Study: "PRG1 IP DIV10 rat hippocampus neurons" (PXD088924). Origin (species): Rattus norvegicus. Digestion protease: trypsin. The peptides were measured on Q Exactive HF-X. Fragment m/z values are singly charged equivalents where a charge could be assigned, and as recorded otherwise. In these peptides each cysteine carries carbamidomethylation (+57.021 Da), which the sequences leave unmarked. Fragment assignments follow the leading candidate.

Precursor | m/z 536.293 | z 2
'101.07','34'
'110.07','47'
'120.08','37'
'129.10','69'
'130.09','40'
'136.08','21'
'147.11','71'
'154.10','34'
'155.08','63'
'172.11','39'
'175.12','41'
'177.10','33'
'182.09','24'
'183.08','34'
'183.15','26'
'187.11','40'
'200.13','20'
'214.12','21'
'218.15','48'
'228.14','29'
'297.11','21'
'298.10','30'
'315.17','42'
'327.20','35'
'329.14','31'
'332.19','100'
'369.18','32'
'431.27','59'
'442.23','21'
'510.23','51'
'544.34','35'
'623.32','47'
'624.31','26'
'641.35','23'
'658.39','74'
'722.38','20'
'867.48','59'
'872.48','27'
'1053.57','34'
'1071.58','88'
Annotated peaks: [(101.07, "a1"), (129.10, "y1-H2O"), (130.09, "y1-NH3"), (147.11, "y1"), (172.11, "a2"), (182.09, "b2-H2O"), (183.08, "b2-NH3"), (214.12, "VN internal"), (218.15, "y2"), (228.14, "NL internal"), (298.10, "b3-NH3"), (315.17, "y3-NH3"), (327.20, "VNL internal"), (329.14, "DVN internal"), (332.19, "y3"), (431.27, "y4"), (510.23, "b5-H2O"), (544.34, "y5"), (623.32, "b6-H2O"), (658.39, "y6"), (722.38, "b7-H2O"), (872.48, "y8"), (1071.58, "prec")]
Peptide matches:
1. QADVNLVNAK: 99%
Theoretical neutral mass: 1070.5720 Da
Backbone bonds with an ion: 7 of 9
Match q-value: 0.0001
From protein: D-3-phosphoglycerate dehydrogenase (Phgdh, O08651)
Position in protein: 385-394
Taxon: Rattus norvegicus
Residues the ladder does not order: Q1-A2, D3-V4